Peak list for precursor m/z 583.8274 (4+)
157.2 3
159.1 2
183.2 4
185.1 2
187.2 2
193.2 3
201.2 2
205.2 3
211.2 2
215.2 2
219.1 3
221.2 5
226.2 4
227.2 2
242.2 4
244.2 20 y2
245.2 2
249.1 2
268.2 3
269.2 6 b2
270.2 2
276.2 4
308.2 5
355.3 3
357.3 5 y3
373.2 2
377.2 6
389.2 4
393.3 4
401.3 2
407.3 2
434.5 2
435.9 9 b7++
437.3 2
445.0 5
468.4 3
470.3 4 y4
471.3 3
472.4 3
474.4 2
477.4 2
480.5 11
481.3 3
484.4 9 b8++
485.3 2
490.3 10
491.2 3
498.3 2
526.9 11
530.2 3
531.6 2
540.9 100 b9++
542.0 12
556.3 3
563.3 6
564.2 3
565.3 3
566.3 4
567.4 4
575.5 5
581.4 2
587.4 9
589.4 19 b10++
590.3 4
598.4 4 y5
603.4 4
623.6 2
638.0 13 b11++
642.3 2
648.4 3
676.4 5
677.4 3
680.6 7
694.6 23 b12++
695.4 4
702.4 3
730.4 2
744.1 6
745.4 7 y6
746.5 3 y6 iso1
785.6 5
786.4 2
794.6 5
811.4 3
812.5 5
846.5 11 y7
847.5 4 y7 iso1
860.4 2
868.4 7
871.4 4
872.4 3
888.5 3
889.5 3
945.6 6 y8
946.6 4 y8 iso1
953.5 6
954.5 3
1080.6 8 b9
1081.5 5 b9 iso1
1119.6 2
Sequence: HMSTQREPLPPIVTFQLIPK (secure)
Modifications: none
Chemical formula: C107H174N28O28S
Calculated monoisotopic mass: 2331.2773 Da
Intensity explained: 46%
Bond coverage: 13 of 19
Source protein: Neurogenic locus notch homolog protein 2 (Notch2, O35516)
Residues: 2295-2314
Stretches of unproven order: H1-M2, S3-E7, P19-K20

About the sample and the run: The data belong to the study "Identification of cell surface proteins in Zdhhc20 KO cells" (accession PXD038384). Derived from Mus musculus. The sample: material: pancreatic cancer cells; genotype: wild type (parental); extract: cell surface biotinylation enrichment. The peptides result from digestion with trypsin. Which instrument and fragmentation? Orbitrap Fusion Lumos and HCD. Fragments were measured at unit resolution, so match them within 0.5 m/z.